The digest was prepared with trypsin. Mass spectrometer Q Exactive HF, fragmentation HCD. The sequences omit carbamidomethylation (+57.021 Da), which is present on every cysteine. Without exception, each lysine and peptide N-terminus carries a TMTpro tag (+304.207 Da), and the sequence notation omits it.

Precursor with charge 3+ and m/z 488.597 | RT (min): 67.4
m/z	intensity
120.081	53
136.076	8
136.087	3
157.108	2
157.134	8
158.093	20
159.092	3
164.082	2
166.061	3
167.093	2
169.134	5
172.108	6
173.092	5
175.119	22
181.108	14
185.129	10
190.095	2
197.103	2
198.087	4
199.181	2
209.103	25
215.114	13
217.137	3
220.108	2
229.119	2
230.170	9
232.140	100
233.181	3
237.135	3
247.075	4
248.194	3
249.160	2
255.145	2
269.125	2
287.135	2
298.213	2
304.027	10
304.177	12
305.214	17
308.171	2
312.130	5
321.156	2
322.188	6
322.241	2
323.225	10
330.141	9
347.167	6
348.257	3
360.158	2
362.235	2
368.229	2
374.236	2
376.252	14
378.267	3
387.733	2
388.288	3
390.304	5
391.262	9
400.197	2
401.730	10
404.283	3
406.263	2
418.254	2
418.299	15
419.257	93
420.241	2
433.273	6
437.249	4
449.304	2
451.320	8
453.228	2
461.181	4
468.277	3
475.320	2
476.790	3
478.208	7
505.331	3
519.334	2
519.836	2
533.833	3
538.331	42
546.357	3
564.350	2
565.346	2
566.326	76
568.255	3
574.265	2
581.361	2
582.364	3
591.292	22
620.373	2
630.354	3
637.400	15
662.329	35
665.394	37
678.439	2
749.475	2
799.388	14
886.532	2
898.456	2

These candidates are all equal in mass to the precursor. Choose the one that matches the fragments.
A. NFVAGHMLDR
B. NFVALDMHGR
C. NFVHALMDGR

C, i.e. NFVHALMDGR.

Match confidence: 99%
Fragment assignments: 120.081 F immonium | 157.108 y1-H2O | 157.134 internal-AL-CO | 158.093 y1-NH3 | 175.119 y1 | 181.108 internal-HA-CO | 185.129 internal-AL | 209.103 internal-HA | 215.114 y2-NH3 | 232.140 y2 | 237.135 internal-VH | 247.075 internal-MD | 305.214 intact tag | 308.171 internal-VHA | 322.188 internal-HAL | 330.141 y3-NH3 | 347.167 y3 | 360.158 internal-LMD | 391.262 a1 | 400.197 y7^2+ | 401.730 b4^2+ | 419.257 b1 | 437.249 b5^2+ | 453.228 internal-HALM | 461.181 y4-NH3 | 478.208 y4 | 538.331 a2 | 566.326 b2 | 574.265 y5-NH3 | 591.292 y5 | 637.400 a3 | 662.329 y6 | 665.394 b3 | 799.388 y7 | 898.456 y8